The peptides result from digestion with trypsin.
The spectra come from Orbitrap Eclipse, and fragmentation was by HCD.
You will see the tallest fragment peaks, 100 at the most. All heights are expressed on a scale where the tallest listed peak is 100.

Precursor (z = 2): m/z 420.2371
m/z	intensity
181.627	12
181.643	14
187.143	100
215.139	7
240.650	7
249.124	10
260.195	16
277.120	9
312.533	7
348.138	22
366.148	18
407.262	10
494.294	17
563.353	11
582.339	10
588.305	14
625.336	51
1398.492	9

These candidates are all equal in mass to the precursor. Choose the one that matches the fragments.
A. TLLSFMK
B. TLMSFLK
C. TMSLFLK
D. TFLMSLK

B fits best.

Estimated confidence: 99%
Fragment matches: 187.143 (a2), 215.139 (b2), 260.195 (y2), 348.138 (int. MSF-H2O), 366.148 (int. MSF), 407.262 (y3), 494.294 (y4), 625.336 (y5)